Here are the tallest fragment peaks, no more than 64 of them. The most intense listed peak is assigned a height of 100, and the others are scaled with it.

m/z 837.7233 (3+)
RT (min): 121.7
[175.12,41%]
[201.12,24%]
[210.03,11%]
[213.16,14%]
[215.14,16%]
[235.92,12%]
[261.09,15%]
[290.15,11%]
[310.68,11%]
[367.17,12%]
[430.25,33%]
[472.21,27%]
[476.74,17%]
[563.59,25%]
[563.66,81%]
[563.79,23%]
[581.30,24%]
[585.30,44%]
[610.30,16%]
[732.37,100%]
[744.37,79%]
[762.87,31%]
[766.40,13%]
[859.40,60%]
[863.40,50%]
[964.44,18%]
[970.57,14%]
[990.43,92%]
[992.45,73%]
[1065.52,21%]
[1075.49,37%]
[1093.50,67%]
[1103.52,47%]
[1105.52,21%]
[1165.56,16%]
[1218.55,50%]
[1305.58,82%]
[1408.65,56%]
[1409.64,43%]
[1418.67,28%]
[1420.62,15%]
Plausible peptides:
#1 AREDIFMETLSDIMDYYKDR - high
Modifications: none
Theoretical neutral mass: 2510.1458 Da
Precursor error: +0.9 ppm
Explained intensity: 70%
Backbone bonds with an ion: 15 of 19
Observed mass: 2510.148 Da
Residues whose order the peaks leave open: A1-D4, Y17-K18
Annotation: y1 at 175.12; y2 at 290.15; y4 at 581.30; y5 at 744.37; y6 at 859.40; y7 at 990.43; y8 at 1103.52; y9 at 1218.55; y10 at 1305.58; y11 at 1418.67; b4 at 472.21; b5 at 585.30; b6 at 732.37; b7 at 863.40; b8 at 992.45; b9 at 1093.50; b12 at 1408.65; b9-18 at 1075.49; internal LS at 201.12; internal TL at 215.14; internal ME at 261.09

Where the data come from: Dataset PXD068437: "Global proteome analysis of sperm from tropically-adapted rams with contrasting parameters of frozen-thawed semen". The sample derives from Ovis aries. Conditions of this sample: strain: hair sheep. The peptides come from proteins digested with trypsin. Mass spectrometer: Q Exactive Plus.